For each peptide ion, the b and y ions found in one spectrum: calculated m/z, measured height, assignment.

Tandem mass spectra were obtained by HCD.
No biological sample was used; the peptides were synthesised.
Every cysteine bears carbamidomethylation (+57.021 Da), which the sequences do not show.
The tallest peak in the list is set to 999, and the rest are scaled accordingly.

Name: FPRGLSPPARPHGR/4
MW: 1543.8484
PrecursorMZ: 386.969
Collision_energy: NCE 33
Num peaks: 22
175.1190 190 y1
232.1404 30 y2
233.6297 20 y4++
264.1526 20 y7+++
296.5035 70 y8+++
311.6802 10 y5++
347.1988 60 y6++
369.1993 10 y3
395.7252 999 y7++
401.2296 20 b3
434.2497 50 y12+++
444.2516 380 y8++
458.2510 40 b4
462.2585 10 b9++
466.2521 240 y4
466.6006 669 y13+++
487.7676 90 y9++
571.3351 70 b5
572.8203 90 y11++
622.3532 10 y5
658.3671 140 b6
790.4431 10 y7

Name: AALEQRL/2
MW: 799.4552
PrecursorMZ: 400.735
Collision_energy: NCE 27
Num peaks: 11
132.1019 20 y1
143.0815 240 b2
256.1656 40 b3
273.1557 10 y4++
288.2030 40 y2
329.6978 160 y5++
365.2163 20 y6++
416.2616 519 y3
545.3042 999 y4
658.3882 909 y5
729.4254 160 y6

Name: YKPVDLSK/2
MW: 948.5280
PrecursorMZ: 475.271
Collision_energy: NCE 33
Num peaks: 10
147.1128 120 y1
234.1448 80 y2
292.1656 120 b2
329.6921 80 y6++
347.2289 110 y3
393.7396 40 y7++
462.2558 160 y4
561.3243 70 y5
658.3770 999 y6
786.4720 30 y7

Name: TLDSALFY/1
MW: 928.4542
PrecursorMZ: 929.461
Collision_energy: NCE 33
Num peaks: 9
182.0812 77 y1
215.1390 538 b2
329.1496 423 y2
330.1660 864 b3
417.1980 230 b4
442.2336 288 y3
488.2351 999 b5
601.3192 288 b6
748.3876 58 b7

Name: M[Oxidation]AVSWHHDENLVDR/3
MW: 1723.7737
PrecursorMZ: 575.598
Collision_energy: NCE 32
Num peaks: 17
175.1190 420 y1
219.0798 440 b2
290.1459 110 y2
318.1482 260 b3
389.2143 190 y3
499.2385 569 y8++
502.2984 60 y4
567.7679 799 y9++
616.3413 220 y5
660.8076 190 y10++
704.3237 999 y11++
745.3839 370 y6
753.8578 709 y12++
789.3764 480 y13++
860.4108 709 y7
997.4697 869 y8
1134.5287 110 y9

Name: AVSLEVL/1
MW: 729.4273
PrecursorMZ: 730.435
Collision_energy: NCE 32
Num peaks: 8
132.1019 240 y1
171.1128 559 b2
231.1703 290 y2
258.1448 999 b3
360.2129 50 y3
371.2289 380 b4
500.2715 879 b5
599.3399 180 b6

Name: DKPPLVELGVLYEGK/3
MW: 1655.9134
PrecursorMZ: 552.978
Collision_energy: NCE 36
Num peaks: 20
147.1128 90 y1
204.1343 769 y2
244.1292 120 b2
333.1768 559 y3
341.1819 30 b3
390.2185 40 b7++
438.2347 70 b4
496.2402 979 y4
551.3188 629 b5
609.3243 849 y5
650.3872 480 b6
707.4030 80 y13++
708.3926 280 y6
765.4141 999 y7
779.4298 769 b7
878.4982 220 y8
949.5353 180 b9
1007.5408 90 y9
1048.6038 80 b10
1161.6877 30 b11

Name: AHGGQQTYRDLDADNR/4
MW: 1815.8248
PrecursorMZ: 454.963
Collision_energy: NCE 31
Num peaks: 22
175.1190 110 y1
202.5981 20 y3++
209.1033 539 b2
226.1060 110 b5++
238.1166 20 y4++
266.1248 100 b3
289.1619 999 y2
323.1462 180 b4
404.1888 410 y3
451.2048 220 b5
475.2259 490 y4
487.7361 80 y8++
500.2414 40 b9++
557.7549 80 b10++
569.2678 460 y9++
579.2634 80 b6
590.2529 200 y5
619.7916 480 y10++
671.8104 80 b12++
683.8209 70 y11++
703.3369 40 y6
818.3639 40 y7

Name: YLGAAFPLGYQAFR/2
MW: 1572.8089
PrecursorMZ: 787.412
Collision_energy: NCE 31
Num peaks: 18
175.1190 30 y1
277.1547 110 b2
322.1874 10 y2
334.1761 170 b3
393.2245 20 y3
405.2133 60 b4
476.2504 140 b5
521.2831 30 y4
549.7902 50 y9++
623.3188 30 b6
684.3464 30 y5
741.3679 100 y6
854.4519 50 y7
951.5047 999 y8
1098.5731 300 y9
1169.6102 200 y10
1240.6473 40 y11
1297.6688 260 y12